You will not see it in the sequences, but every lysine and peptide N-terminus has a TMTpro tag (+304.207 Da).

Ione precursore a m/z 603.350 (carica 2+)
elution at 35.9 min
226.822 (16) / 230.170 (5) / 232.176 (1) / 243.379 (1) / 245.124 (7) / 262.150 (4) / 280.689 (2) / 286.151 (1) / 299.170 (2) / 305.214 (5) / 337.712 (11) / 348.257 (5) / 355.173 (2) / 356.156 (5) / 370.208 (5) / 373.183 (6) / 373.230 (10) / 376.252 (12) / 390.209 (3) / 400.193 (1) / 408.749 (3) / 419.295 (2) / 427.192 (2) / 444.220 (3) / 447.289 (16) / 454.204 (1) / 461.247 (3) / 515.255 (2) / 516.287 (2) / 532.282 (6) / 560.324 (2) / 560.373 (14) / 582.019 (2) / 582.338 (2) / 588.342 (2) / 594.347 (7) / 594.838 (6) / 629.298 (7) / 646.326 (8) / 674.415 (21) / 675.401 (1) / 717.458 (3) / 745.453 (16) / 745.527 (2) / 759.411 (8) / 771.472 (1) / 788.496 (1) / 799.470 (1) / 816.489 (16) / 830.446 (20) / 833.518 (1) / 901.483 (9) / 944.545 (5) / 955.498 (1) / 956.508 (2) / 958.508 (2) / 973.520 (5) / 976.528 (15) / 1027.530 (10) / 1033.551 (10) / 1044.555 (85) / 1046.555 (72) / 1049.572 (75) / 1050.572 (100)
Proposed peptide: AALNAAQSR
Probability: 0.99
PTMs: only the fixed ones | Share of listed intensity explained: 32% | Cleavages seen: 7 of 8 | From protein: Putative Zn-dependent protease (tldD, Q6MPA1) | Neutral mass: 1204.685 Da
Peak labels: 262.150: y2, 390.209: y3, 461.247: y4, 532.282: y5, 646.326: y6, 759.411: y7, 830.446: y8, 376.252: b1, 447.289: b2, 560.373: b3, 674.415: b4, 745.453: b5, 816.489: b6, 944.545: b7, 245.124: y2-17, 373.183: y3-17, 444.220: y4-17, 515.255: y5-17, 629.298: y6-17, 799.470: b6-17, 348.257: a1, 419.295: a2, 717.458: a5, 788.496: a6, 594.347: precursor-18^2, 594.838: precursor-17^2, 299.170: internal ALN, 370.208: internal ALNA, 305.214: intact tag

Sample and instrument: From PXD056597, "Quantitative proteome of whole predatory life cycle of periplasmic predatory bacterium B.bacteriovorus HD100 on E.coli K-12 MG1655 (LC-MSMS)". The sample is from Bdellovibrio bacteriovorus HD100. Sample details: strain: HD100 and K-12 MG1655; material: cell pellet; genotype: wild type; medium: Ca/HEPES buffer. The protease here was trypsin. Spectra were acquired on Orbitrap Fusion Lumos.